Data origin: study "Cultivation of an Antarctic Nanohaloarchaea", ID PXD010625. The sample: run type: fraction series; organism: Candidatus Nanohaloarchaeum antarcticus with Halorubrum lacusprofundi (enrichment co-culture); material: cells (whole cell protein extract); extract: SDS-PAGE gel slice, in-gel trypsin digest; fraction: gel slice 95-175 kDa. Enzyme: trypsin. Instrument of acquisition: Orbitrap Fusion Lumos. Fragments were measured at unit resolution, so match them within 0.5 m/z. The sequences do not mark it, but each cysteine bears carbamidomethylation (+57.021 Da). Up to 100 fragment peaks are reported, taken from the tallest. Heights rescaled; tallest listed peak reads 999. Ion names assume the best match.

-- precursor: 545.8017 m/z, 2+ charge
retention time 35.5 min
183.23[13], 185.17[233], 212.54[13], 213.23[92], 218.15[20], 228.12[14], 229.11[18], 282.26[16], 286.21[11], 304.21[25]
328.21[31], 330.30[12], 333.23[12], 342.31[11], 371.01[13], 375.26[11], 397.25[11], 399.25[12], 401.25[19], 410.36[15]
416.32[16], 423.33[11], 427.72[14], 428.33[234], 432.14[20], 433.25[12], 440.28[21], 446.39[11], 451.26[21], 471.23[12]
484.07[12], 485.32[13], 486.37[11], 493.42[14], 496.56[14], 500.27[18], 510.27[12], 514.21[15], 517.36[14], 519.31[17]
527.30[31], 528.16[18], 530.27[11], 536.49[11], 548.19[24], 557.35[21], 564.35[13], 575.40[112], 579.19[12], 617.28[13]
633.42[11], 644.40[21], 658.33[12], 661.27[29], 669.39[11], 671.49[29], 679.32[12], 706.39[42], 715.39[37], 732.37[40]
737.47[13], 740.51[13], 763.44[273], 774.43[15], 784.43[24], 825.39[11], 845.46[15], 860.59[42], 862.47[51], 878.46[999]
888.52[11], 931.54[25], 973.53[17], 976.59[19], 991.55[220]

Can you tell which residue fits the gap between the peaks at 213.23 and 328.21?
The residue mass of aspartate (D) is 115.03, which matches the gap of 114.98.

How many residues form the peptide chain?
Number of residues: 10.

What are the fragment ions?
428.33 -> y4+ | 575.40 -> y5+ +F | 706.39 -> y6+ +M | 763.44 -> y7+ +G | 878.46 -> y8+ +D | 991.55 -> y9+ +L | 213.23 -> b2+ +VL | 328.21 -> b3+ +D | 557.35 -> y5-H2O+ | 860.59 -> y8-H2O+ | 185.17 -> a2+ | 732.37 -> a7+

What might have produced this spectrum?
VLDGMFPIAK (confident)